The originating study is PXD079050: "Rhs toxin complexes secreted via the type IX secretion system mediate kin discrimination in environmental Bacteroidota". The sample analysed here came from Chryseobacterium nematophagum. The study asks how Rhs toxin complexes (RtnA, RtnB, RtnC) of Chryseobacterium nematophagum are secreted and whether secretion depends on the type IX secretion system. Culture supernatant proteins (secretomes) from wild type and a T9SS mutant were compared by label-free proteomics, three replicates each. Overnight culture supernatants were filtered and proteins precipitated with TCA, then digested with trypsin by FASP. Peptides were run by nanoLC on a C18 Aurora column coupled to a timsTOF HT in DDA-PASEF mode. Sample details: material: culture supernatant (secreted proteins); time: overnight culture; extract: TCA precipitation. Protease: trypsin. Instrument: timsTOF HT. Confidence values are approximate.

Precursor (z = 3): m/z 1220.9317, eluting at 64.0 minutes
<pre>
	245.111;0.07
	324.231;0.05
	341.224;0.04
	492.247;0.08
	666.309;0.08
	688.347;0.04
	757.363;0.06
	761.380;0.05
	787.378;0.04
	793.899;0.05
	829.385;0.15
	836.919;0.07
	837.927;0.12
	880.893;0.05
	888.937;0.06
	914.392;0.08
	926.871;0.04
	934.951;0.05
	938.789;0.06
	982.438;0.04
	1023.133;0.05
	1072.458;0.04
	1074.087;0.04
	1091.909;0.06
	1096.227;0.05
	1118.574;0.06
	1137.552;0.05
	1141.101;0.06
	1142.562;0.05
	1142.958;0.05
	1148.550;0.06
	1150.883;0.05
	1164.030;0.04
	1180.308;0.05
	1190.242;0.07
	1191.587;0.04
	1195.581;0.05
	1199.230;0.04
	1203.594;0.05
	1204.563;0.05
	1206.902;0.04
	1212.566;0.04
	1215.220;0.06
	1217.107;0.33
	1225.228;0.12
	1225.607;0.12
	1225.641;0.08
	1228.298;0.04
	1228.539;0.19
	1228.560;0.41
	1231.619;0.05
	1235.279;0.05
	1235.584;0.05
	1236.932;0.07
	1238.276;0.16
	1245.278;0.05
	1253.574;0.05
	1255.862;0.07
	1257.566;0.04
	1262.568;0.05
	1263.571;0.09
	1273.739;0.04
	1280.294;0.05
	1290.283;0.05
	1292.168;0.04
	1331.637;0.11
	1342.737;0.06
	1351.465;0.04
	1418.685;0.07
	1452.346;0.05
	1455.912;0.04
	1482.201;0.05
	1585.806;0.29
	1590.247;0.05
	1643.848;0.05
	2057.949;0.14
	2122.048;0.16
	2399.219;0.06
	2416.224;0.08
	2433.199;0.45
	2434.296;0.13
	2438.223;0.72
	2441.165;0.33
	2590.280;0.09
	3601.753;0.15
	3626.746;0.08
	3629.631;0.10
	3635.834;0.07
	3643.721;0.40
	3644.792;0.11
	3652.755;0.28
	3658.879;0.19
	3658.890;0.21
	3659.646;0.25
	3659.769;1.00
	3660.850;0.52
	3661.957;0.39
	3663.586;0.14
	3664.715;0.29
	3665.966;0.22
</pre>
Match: YSGAIGSYDGTGVPTLGGSFTSPIINGYVYSFEQR
Confidence: 90%
Modified residues: none
Molecular formula: C166H242N40O54
Matched intensity: 20%
Bond coverage: 13 of 34
Protein: DUF4237 domain-containing protein (D1632_11045, A0A3M7LBH5)
Taxon: Chryseobacterium nematophagum
Neutral mass: 3659.773 Da
Assigned peaks:
y22+	2433.20
y22++	1217.11
y13+	1585.81
b13+	1228.54
y19+	2122.05
y6+	829.39
b22-H2O+	2057.95
y22-NH3+	2416.22
b5+	492.25
y5+	666.31
b9+	914.39
y14++	836.92
b25+	2399.22
y9+	1148.55
y10+	1262.57
y33+++	1137.55
y11++	688.35
b11+	1072.46